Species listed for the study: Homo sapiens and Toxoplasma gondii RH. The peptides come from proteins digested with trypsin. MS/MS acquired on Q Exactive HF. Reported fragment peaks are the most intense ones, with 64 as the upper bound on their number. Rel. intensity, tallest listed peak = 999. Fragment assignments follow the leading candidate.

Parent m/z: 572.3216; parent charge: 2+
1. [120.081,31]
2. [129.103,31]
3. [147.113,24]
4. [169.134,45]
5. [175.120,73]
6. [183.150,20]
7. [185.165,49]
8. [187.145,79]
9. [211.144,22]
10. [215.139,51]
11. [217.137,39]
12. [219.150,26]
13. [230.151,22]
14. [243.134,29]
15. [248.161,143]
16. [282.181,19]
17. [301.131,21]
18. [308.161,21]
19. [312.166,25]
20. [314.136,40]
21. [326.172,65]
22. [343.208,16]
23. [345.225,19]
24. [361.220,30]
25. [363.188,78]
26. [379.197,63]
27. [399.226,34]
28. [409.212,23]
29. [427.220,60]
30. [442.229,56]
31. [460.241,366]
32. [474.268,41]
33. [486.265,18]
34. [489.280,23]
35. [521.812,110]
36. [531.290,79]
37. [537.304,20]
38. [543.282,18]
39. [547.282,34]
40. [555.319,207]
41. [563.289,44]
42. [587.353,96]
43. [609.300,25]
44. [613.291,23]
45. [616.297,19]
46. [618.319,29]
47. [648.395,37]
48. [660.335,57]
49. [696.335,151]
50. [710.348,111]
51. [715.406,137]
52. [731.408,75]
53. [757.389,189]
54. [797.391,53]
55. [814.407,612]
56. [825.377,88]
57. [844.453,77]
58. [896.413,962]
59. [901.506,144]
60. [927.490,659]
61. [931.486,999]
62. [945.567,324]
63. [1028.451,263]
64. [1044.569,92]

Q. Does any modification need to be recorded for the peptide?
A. No.

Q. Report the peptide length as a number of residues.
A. 10 residues in total.

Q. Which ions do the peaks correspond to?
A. y1 (175.120); a2 (185.165); b3-H2O (282.181); y3 (345.225); int. QLEA (442.229); y4 (474.268); y5 (587.353); y6 (715.406); y7 (844.453); y8 (931.486); y9 (1044.569)

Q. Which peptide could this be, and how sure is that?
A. VLSEQLEAVR
Est. probability: 0.99

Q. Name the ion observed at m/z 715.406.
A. m/z: 715.406 | Ion: y6 | Description: the last 6 residues (QLEAVR), charge 1+

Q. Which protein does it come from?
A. Triosephosphate isomerase (BN1205_022030, B6KK36, Toxoplasma gondii), residues 263 to 272.

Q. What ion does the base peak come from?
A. m/z 931.486 corresponds to y8, i.e. the last 8 residues (SEQLEAVR), charge 1+.